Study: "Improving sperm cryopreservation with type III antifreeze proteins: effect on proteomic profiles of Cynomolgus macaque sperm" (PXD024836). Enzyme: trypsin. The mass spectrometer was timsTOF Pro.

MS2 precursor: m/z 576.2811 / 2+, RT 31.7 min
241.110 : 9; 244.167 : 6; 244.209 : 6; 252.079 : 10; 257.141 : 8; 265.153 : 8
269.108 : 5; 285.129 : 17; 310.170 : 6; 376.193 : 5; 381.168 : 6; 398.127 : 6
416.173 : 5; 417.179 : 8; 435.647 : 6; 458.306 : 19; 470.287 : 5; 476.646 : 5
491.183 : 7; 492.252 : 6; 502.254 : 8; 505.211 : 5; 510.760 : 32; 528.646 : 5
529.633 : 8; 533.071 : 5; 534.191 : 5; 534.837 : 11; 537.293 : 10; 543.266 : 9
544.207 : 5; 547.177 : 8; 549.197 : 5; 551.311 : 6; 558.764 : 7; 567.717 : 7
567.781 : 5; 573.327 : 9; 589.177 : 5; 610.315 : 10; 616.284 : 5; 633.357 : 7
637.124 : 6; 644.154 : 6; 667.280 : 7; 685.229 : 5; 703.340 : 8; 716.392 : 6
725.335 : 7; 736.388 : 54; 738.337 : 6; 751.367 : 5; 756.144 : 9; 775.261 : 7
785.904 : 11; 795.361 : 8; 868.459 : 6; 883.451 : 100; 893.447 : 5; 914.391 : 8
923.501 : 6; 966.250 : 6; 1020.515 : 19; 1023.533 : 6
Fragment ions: 458.306 (y4), 573.327 (y5), 736.388 (y6), 883.451 (y7), 1020.515 (y8), 510.760 (y8²⁺), 269.108 (b2), 416.173 (b3), 502.254 (y8-NH3²⁺), 241.110 (a2), 567.781 (precursor-NH3²⁺), 285.129 (internal-HF)
Best hit: MHFYDVIAR
Conf.: 99%
Also possible: none
Modifications: none
Molecular formula: C53H78N14O13S
Calculated mass: 1150.5593 Da
Matched intensity: 45%
Backbone bonds with an ion: 5 of 8
Observed mass: 1150.548 Da
Residues whose order the peaks leave open: V6-R9